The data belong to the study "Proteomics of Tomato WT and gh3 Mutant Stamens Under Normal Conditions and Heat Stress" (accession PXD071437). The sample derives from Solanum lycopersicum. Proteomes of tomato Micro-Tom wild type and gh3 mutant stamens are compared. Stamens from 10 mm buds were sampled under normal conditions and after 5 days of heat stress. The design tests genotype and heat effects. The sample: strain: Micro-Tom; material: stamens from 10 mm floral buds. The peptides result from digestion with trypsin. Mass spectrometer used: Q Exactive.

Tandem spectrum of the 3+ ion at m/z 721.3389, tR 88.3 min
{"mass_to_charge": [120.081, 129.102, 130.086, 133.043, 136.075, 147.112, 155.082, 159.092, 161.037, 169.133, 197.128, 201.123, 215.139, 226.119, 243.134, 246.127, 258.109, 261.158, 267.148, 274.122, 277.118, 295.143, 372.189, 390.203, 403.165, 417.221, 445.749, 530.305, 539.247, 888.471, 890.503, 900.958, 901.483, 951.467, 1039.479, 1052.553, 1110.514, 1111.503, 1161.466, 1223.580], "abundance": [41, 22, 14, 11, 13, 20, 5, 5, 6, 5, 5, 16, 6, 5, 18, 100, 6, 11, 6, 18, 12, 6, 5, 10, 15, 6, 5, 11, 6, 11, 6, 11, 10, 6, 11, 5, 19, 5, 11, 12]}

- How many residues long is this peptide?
  Its length is 17 residues.

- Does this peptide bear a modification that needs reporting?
  Yes: carbamidomethylation on C1.

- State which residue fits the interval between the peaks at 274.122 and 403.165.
  The distance between the peaks is 129.043, which fits the residue mass of glutamate (E), 129.043.

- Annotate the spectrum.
  Imm-F 120.08 | y(1)-H2O 129.10 | y(1)-NH3 130.09 | a(1) 133.04 | Imm-Y 136.08 | y(1) 147.11 | int IE-CO 215.14 | int IE 243.13 | a(2) 246.13 | y(2) 261.16 | int FF-CO 267.15 | b(2) 274.12 | int FE 277.12 | int FF 295.14 | int ENK 372.19 | int ELF 390.20 | b(3) 403.17 | y(4) 539.25 | y(8) 1039.48 | y(9) 1110.51 | y(10) 1223.58

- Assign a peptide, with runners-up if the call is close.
  1. C(+57.02)IELFFEIAENKEDYNK (prob. 99%)

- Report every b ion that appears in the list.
  b2 and b3.

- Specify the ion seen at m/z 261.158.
  The ion y(2) gives the peak at m/z 261.158; it corresponds to the last 2 residues (NK), charge 1+.

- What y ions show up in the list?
  y1, y2, y4, y8, y9 and y10.

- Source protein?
  Molecular chaperone Hsp90-1 (Hsp90-1, Q6UJX4), residues 391 to 407.